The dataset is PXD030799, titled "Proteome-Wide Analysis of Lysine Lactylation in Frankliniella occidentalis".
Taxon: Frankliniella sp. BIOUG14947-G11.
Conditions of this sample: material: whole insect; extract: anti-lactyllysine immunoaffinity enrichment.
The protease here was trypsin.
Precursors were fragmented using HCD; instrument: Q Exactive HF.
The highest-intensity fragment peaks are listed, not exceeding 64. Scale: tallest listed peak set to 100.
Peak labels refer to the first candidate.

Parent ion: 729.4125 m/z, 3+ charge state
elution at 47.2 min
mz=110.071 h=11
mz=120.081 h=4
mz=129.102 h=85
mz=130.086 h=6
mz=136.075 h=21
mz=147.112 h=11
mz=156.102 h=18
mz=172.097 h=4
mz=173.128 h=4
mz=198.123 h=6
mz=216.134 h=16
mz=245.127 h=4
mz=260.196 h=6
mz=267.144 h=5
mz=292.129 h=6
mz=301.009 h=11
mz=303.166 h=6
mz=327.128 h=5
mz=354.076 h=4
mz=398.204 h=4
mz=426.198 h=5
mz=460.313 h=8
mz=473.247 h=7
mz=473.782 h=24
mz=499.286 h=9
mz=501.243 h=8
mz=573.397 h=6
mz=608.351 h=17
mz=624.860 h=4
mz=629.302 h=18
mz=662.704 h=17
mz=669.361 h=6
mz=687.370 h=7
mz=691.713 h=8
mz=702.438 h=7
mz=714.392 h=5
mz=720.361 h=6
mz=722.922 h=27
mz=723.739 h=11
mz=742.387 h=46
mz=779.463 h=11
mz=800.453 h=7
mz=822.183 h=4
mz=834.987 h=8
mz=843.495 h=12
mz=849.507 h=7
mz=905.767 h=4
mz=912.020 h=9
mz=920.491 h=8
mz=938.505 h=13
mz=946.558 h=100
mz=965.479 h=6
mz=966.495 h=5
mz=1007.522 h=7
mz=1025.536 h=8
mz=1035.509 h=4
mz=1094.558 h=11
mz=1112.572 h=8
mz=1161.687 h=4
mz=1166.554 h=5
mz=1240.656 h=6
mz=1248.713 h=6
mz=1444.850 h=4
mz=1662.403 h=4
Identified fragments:
- 110.07: immonium H
- 120.08: immonium F
- 129.10: y1-H2O
- 130.09: y1-NH3
- 136.08: immonium Y
- 147.11: y1
- 173.13: a2
- 198.12: SK-H2O internal
- 216.13: SK internal
- 245.13: PF internal
- 260.20: y2
- 303.17: SSK internal
- 460.31: y3
- 473.25: a4
- 473.78: y7++
- 499.29: PVSSK internal
- 501.24: b4
- 573.40: y4
- 608.35: y15+++
- 624.86: y10++
- 629.30: b5
- 662.70: y16+++
- 669.36: b12++
- 687.37: PFEIK(lac) internal
- 691.71: y17+++
- 702.44: y5
- 714.39: a6
- 722.92: y12++
- 723.74: prec-NH3+++
- 742.39: b6
- 779.46: y13++
- 800.45: PFEIK(lac)L internal
- 834.99: y14-NH3++
- 843.50: y14++
- 849.51: y6
- 912.02: y15++
- 920.49: b8-H2O
- 938.51: b8
- 946.56: y7
- 1007.52: b9-H2O
- 1025.54: b9
- 1094.56: b10-H2O
- 1112.57: b10
- 1161.69: y9
- 1240.66: b11
- 1248.71: y10
- 1444.85: y12
Ranked matches:
* LSYHQLPVSSKPFEIK(lac)LK 90%
Modifications: lactylation on K16 | Molecular formula: C103H164N24O28 | Calculated monoisotopic mass: 2185.2147 Da | Mass error: +0.4 ppm | Bond coverage: 16 of 17